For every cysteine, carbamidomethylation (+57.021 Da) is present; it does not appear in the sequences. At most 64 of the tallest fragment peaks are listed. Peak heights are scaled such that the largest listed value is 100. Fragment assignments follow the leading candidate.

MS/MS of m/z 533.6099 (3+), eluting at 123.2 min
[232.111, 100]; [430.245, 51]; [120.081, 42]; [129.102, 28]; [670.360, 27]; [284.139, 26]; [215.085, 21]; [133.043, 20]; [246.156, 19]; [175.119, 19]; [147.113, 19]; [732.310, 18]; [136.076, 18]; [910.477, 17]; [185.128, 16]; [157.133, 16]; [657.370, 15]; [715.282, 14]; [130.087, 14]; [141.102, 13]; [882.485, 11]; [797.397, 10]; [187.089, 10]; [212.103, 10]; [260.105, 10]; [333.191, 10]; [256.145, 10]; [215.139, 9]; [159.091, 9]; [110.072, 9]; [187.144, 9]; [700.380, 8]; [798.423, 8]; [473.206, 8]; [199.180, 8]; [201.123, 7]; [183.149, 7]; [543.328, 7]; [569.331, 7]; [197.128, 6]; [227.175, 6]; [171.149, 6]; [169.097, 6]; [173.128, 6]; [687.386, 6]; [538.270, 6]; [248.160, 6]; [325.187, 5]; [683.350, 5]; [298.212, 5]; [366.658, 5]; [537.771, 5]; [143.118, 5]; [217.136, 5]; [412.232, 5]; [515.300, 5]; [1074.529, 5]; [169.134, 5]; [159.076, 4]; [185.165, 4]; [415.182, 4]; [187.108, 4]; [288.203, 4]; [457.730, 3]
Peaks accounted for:
232.11	a2
430.25	y3
129.10	y1-H2O
670.36	y11^2
284.14	int(PW)
133.04	a1
147.11	y1
732.31	b6
657.37	y5
715.28	b6-NH3
130.09	y1-NH3
212.10	int(NP)
260.11	b2
333.19	y2
256.15	int(PW-CO)
159.09	imm. W
473.21	int(SDRN)
543.33	y4
569.33	y9^2
169.10	int(VS-H2O)
325.19	int(NPL)
366.66	b6^2
412.23	y3-H2O
415.18	b7^2
187.11	int(VS)
First choice: CVSDRNPLNLPWK [secure]
Modified residues: only the fixed ones; Chemical formula: C70H111N21O20S; Monoisotopic mass: 1597.8035 Da; Matched intensity: 54%; Bonds covered: 9 of 12; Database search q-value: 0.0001; Order not shown by the fragments: C1-V2, S3-D4, R5-N6

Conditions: Sample conditions: organism: cyanobacterial consortium (Candidatus Phormidium alkaliphilum with heterotrophic bacteria); material: cell pellet; treatment: 13C-bicarbonate (2% 13C); setting: stirred photobioreactor, 16:8 h light:dark. The proteins underwent trypsin digestion. Mass spectrometer Q Exactive, fragmentation HCD.